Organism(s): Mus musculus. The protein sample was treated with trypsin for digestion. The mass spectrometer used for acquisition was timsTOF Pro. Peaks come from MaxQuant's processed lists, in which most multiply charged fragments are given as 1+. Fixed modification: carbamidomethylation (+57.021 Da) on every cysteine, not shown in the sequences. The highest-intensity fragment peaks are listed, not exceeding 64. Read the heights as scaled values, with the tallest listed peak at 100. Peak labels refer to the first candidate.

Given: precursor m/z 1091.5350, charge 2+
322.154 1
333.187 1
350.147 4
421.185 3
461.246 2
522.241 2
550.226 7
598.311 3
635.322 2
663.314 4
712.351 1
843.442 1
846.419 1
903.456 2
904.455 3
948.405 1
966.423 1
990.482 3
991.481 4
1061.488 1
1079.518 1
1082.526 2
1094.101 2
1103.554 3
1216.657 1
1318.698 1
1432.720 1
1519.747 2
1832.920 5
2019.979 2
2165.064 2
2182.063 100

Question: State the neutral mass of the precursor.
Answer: It comes to 2181.055 Da, via (m/z − 1.00728) × 2.

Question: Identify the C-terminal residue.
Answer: The residue is lysine (K).

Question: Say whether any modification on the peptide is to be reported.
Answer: No reportable modification.

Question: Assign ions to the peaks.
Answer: 2182.063 -> p, 550.226 -> b4, 1832.920 -> y16, 350.147 -> b2, 663.314 -> b5, 421.185 -> b3, 990.482 -> y8, 1103.554 -> y9, 598.311 -> y4, 903.456 -> y7, 1082.526 -> p-H2O^2, 635.322 -> a5, 461.246 -> y3, 1519.747 -> y13, 1432.720 -> y12, 966.423 -> b8, 1061.488 -> b9-H2O, 1216.657 -> y10, 948.405 -> b8-H2O, 846.419 -> y6, 333.187 -> y2, 322.154 -> a2, 1079.518 -> b9

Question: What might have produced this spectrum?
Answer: YWAEISDTIISGTFHQWK (99%)

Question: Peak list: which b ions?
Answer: b2, b3, b4, b5, b8 and b9.

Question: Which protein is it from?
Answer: Sigma non-opioid intracellular receptor 1 (Sigmar1, O55242), residues 120 to 137.

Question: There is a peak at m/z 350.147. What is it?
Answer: m/z 350.147 is due to b2, that is, the first 2 residues (YW), charge 1+.

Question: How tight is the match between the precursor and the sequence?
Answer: The error is +1.1 ppm, given a calculated m/z of 1091.5338.